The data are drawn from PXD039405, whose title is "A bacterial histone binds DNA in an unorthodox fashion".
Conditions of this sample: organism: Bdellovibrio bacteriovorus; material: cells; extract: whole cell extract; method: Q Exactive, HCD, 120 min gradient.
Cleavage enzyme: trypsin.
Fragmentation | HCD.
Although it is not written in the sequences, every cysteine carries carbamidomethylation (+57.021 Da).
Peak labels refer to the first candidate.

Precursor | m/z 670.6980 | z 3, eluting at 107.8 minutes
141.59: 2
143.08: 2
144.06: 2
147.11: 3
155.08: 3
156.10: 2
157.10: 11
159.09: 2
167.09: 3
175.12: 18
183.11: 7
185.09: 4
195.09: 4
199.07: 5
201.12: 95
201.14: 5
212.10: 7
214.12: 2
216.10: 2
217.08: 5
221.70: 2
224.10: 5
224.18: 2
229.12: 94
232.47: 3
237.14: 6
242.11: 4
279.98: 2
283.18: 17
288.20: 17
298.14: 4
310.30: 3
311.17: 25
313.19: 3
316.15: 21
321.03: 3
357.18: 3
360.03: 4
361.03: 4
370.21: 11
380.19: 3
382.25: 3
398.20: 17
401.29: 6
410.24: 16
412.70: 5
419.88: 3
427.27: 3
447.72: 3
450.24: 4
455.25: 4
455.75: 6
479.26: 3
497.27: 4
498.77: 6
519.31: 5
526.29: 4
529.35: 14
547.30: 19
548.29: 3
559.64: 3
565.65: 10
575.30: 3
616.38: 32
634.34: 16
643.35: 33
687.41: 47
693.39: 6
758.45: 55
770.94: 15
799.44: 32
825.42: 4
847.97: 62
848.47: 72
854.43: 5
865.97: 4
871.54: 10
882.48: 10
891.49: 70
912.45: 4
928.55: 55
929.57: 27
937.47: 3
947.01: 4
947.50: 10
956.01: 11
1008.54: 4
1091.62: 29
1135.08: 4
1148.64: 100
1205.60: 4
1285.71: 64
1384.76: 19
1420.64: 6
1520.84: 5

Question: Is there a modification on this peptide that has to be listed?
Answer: No, there is none to report.

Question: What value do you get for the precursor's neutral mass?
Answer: The m/z less the proton mass (1.00728), all multiplied by 3, is 2009.072 Da.

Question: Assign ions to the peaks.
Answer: 143.08 internal-AA; 155.08 internal-PG; 157.10 internal-GV; 167.09 internal-HG-CO; 175.12 y1; 185.09 internal-SP; 195.09 internal-HG; 199.07 internal-ES-H2O; 201.12 a2; 212.10 internal-PGG; 214.12 internal-GGV; 216.10 internal-SQ; 217.08 internal-ES; 224.10 internal-SPG-H2O; 229.12 b2; 237.14 internal-VH; 242.11 internal-SPG; 288.20 y2; 298.14 b3-H2O; 311.17 internal-PGGV; 313.19 internal-GGVV; 316.15 b3; 401.29 y3; 410.24 internal-PGGVV; 427.27 y8-H2O++; 529.35 y4; 547.30 internal-PGGVVH; 565.65 y17+++; 616.38 y5; 643.35 y12++; 687.41 y6; 758.45 y7; 770.94 y15++; 799.44 y16++; 847.97 y17++; 848.47 y17++ iso1; 871.54 y8; 882.48 y18-H2O++; 891.49 y18++; 928.55 y9; 947.01 y19-H2O++; 947.50 y19-NH3++; 956.01 y19++; 1091.62 y10; 1148.64 y11; 1285.71 y12; 1384.76 y13

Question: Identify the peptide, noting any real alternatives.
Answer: VESPGGVVHGYGLAASQLLR
Chance of being right: 99%